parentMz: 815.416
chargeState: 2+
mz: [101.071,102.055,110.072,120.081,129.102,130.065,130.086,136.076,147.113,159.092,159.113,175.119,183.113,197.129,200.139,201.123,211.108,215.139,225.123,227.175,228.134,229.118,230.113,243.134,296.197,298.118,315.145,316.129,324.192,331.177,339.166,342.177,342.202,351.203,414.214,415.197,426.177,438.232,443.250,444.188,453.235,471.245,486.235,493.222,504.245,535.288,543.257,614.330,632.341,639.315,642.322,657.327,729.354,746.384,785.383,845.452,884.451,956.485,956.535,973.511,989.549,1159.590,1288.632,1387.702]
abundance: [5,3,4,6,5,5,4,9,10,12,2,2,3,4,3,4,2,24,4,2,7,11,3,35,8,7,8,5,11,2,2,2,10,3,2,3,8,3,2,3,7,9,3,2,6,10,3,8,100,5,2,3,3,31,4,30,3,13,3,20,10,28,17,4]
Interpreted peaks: {"y1+ +K": 147.113, "y3+ +GF": 351.203, "y4+ +S": 438.232, "y5+ +P": 535.288, "y6+ +P": 632.341, "y7+ +N": 746.384, "y8+ +V": 845.452, "y9+ +Q": 973.511, "y10+ +W": 1159.590, "y11+ +E": 1288.632, "y12+ +V": 1387.702, "b2+ +EL": 243.134, "b3+ +V": 342.202, "b4+ +E": 471.245, "b5+ +W": 657.327, "b6+ +Q": 785.383, "b7+ +V": 884.451, "y1-H2O+": 129.102, "y1-NH3+": 130.086, "y6-H2O+": 614.330, "y7-NH3+": 729.354, "y9-NH3+": 956.485, "b2-H2O+": 225.123, "b3-H2O+": 324.192, "b4-H2O+": 453.235, "b5-H2O+": 639.315, "a1+": 102.055, "a2+": 215.139, "a4+": 443.250, "internal-QV-CO": 200.139, "internal-VE-CO": 201.123, "internal-VE-H2O": 211.108, "internal-QV": 228.134, "internal-VE": 229.118, "internal-EW-H2O": 298.118, "internal-WQ": 315.145, "internal-EW": 316.129, "internal-PPSG": 339.166, "internal-QVN": 342.177, "internal-WQV": 414.214, "internal-VEW": 415.197, "internal-EWQ-H2O": 426.177, "internal-EWQ": 444.188, "internal-PPSGF": 486.235, "internal-VEWQ": 543.257, "imm. Q": 101.071, "imm. F": 120.081, "imm. W": 159.092}
Candidate sequences:
* ELVEWQVNPPSGFK: 99%
Cleavages seen: 11 of 13
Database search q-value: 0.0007
Observed mass: 1628.817 Da

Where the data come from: This one is from Nicotiana benthamiana. Recorded for this sample: material: leaf; extract: streptavidin-enriched biotinylated proteins; treatment: biotin labelling; method: Q Exactive HF, top7; pooled peak list. Protein digestion was performed with trypsin. Multiply charged fragments may be listed at their singly charged m/z, since the data were charge-deconvoluted.